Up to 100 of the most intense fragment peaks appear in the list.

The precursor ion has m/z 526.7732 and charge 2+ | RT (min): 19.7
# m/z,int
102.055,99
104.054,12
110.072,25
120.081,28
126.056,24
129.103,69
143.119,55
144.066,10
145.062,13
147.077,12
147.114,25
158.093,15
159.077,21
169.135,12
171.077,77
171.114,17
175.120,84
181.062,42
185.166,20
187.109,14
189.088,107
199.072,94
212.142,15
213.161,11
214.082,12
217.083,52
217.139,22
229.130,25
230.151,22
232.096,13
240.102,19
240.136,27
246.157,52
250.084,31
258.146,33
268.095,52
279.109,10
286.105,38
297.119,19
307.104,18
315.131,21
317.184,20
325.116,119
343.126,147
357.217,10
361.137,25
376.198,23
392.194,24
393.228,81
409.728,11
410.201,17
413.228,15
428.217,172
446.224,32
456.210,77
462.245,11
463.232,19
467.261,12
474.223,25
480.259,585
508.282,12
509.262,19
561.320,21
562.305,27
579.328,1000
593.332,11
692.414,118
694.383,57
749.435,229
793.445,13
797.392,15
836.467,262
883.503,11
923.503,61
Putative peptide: ESSGIVSFAR
Estimated probability: 99%
PTMs: none; Theoretical neutral mass: 1051.5298 Da; Error: +1.9 ppm; Explained intensity: 77%; Bonds covered: 9 of 9; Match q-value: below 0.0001; Source protein: CO dehydrogenase/acetyl-CoA synthase delta subunit, TIM barrel (DEACI_1303, A0A8S0VXF1); Measured neutral mass: 1051.532 Da
Interpreted peaks: 175.12 y1 +R, 246.16 y2 +A, 393.23 y3 +F, 480.26 y4 +S, 579.33 y5 +V, 692.41 y6 +I, 749.44 y7 +G, 836.47 y8 +S, 923.50 y9 +S, 217.08 b2 +ES, 361.14 b4 +SG, 474.22 b5 +I, 158.09 y1-NH3, 229.13 y2-NH3, 376.20 y3-NH3, 462.25 y4-H2O, 463.23 y4-NH3, 561.32 y5-H2O, 562.31 y5-NH3, 409.73 y8-H2O 2+, 199.07 b2-H2O, 286.11 b3-H2O, 343.13 b4-H2O, 456.21 b5-H2O, 102.06 a1, 189.09 a2, 446.22 a5, 143.12 int. GI-CO, 145.06 int. SG, 171.11 int. GI, 185.17 int. IV-CO, 187.11 int. VS, 213.16 int. IV, 214.08 int. SSG-H2O, 232.10 int. SSG, 240.14 int. SGI-H2O, 258.15 int. SGI, 357.22 int. SGIV, 120.08 imm. F

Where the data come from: The sample is from Acididesulfobacillus acetoxydans. The sample: strain: DSM 29876; material: cells; medium: anoxic basal medium with glycerol and yeast extract; time: mid-exponential phase; treatment: sulfate as electron acceptor (20 mM sulfate). The proteins had been digested by trypsin. Instrument: Orbitrap Exploris 480; fragmentation: HCD.